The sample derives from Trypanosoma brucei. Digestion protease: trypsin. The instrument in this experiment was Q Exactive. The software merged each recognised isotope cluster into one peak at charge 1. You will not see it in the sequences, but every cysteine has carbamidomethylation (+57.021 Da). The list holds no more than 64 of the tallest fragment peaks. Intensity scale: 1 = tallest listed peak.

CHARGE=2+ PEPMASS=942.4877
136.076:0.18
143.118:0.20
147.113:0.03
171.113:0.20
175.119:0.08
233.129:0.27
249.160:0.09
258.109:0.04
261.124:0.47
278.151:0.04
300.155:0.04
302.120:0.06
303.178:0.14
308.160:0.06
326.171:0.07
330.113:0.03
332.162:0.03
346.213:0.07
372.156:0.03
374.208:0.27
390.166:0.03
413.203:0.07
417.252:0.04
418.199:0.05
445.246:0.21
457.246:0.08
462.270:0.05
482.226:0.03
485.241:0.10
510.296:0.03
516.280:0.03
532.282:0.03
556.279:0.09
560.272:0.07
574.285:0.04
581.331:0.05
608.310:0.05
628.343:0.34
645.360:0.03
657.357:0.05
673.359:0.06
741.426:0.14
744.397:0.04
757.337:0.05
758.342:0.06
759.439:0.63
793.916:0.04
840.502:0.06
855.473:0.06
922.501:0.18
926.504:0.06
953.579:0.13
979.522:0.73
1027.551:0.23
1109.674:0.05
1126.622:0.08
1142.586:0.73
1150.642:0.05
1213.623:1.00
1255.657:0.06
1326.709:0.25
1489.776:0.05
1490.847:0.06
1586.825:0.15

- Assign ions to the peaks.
  143.118 a2+, 171.113 b2+, 175.119 y1+, 303.178 y2+, 628.343 y5+, 741.426 y6+, 840.502 y7+, 953.579 y8+, 1109.674 y10+

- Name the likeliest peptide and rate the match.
  LGGESDDTGVLVIPLDQR
How sure: firm, 98%

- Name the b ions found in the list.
  b2.

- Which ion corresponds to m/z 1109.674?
  m/z 1109.674: y10+, the last 10 residues (GVLVIPLDQR), charge 1+.

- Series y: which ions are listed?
  y1, y2, y5, y6, y7, y8 and y10.

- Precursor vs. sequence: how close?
  Computed m/z 942.4891, giving -1.5 ppm error.